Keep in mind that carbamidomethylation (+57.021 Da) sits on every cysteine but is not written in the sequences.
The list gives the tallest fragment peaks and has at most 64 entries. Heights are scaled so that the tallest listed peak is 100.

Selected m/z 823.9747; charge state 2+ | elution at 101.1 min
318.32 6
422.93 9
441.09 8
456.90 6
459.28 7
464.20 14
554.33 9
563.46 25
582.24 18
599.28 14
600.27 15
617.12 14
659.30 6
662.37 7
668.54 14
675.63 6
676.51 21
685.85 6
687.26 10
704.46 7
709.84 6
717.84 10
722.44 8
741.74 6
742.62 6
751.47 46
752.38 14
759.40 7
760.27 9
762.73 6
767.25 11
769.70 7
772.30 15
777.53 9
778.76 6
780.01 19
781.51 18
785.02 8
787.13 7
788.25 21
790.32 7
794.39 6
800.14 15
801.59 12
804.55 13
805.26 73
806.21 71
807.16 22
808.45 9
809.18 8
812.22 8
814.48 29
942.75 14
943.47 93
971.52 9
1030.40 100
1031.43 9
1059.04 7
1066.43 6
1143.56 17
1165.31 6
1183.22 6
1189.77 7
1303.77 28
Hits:
1. NAGTCLSPAVIVGLLR[Label:13C(6)] (very high)
Molecular formula: C65[13C]6H125N21O21S
Theoretical neutral mass: 1645.9281 Da
Share of listed intensity explained: 37%
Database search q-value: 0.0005
Protein: D-3-phosphoglycerate dehydrogenase (Phgdh, Q61753)
Precursor neutral mass: 1645.935 Da
Peak annotations: 1030.40 y10; 943.47 y9; 1303.77 y12; 563.46 y5 or y11-H2O^2+; 676.51 y6; 1143.56 y11; 600.27 b6-NH3; 599.28 b6-H2O; 617.12 b6; 464.20 y4; 687.26 b7-NH3; 1031.43 y10 M+1; 971.52 b10; 1066.43 b11-H2O; 659.30 y6-NH3

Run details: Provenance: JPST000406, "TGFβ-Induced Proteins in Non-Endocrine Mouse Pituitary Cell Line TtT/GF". The sample comes from Mus musculus. Sample details: strain: TtT/GF; material: cultured cells; silac mix: vehicle (light) and TGFβ (heavy); fraction: fraction 19. Proteolysis: trypsin. MS instrument: LTQ Orbitrap. Low-resolution MS/MS; allow 0.5 m/z on fragment masses.